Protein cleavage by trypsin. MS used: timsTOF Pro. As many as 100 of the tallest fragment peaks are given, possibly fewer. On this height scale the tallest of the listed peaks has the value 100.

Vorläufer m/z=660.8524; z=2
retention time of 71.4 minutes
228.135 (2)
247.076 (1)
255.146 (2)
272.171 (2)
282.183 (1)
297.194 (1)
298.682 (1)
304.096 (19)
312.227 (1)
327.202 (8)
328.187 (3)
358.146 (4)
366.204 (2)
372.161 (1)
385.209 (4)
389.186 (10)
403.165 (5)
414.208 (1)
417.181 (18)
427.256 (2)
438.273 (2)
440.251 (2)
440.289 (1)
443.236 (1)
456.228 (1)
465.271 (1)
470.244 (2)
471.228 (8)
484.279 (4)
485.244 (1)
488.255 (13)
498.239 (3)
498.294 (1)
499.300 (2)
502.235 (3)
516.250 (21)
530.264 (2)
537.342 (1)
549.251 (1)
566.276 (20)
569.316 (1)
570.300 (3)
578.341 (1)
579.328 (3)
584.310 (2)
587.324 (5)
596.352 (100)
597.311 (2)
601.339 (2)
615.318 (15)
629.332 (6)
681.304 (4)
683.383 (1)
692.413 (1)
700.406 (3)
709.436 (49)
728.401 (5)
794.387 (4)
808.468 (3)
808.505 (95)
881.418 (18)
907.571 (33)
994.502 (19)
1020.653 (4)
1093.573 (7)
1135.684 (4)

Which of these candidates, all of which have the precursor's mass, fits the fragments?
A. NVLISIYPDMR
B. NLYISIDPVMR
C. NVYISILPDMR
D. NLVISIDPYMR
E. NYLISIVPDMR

(D)
Match counts for b and y ions: 6 for A, 2 for B, 0 for C, 9 for D and 0 for E.

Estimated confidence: high, 99%
Ions assigned:
m/z 228.135: b2
m/z 327.202: b3
m/z 389.186: y6-NH3++
m/z 440.289: b4
m/z 549.251: y4-NH3
m/z 566.276: y4
m/z 681.304: y5
m/z 794.387: y6
m/z 881.418: y7
m/z 994.502: y8
m/z 1093.573: y9